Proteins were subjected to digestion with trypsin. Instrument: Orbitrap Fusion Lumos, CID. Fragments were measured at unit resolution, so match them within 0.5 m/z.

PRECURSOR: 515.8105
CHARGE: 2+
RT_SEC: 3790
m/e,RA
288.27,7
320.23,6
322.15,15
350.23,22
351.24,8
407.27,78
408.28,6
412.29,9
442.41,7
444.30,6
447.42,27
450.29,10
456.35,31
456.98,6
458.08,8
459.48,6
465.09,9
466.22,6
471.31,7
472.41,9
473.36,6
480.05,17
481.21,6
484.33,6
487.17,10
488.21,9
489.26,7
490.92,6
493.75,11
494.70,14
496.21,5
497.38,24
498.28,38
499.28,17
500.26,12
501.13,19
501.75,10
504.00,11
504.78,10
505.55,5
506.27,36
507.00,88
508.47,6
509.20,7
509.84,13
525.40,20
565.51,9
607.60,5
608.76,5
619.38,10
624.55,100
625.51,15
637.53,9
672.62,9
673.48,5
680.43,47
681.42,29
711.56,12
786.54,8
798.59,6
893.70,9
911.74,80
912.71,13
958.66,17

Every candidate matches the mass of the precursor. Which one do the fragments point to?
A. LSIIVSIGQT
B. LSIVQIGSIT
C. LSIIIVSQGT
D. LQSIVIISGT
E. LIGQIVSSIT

E, i.e. LIGQIVSSIT. b and y ions matched in the spectrum: 2 for A, 4 for B, 2 for C, 2 for D and 10 for E.

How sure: 99%
Assigned peaks:
320.23  y3
407.27  y4
408.28  y4 M+1
412.29  b4
506.27  y5
507.00  prec-H2O 2+
508.47  b5-NH3
525.40  b5
607.60  b6-NH3
619.38  y6
624.55  b6
625.51  b6 M+1
711.56  b7
786.54  y8-H2O
798.59  b8
893.70  b9-H2O
911.74  b9
912.71  b9 M+1